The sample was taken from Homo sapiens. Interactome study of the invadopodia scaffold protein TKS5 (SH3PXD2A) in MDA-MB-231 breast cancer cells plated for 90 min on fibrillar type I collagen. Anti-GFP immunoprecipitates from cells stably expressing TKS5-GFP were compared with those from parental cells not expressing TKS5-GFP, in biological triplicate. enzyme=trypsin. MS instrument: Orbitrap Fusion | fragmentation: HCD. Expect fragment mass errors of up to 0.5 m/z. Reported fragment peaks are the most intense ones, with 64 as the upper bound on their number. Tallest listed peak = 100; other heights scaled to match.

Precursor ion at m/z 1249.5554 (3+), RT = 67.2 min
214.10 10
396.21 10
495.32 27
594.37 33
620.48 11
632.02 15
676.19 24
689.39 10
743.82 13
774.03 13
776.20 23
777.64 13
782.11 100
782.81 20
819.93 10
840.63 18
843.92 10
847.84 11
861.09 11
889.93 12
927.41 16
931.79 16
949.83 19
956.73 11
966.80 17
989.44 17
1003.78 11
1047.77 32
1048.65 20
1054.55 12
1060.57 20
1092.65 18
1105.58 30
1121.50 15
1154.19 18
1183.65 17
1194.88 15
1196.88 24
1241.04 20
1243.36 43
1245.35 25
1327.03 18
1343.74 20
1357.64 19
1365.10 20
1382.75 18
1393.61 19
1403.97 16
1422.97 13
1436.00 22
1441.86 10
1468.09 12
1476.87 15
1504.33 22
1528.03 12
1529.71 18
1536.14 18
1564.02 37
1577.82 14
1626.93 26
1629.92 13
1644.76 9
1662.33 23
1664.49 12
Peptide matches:
- ASAGHAVSIAQDDAGADDWETDPDFVN[Deamidated]DVSEKEQR | 55%
- ASAGHAVSIAQDDAGADDWETDPDFVNDVSEKEQ[Deamidated]R | 10%
Neutral mass: 3745.644 Da
Labelled peaks for the first candidate:
a5	396.21
b6	495.32
b7	594.37
y5	689.39
y17²⁺	1047.77
b22²⁺	1092.65
y9	1105.58
y19-H2O²⁺ or y31³⁺	1154.19
precursor-H2O³⁺	1243.36
y25²⁺	1441.86
b30²⁺	1529.71
y13	1564.02
y29²⁺	1626.93
y30²⁺	1662.33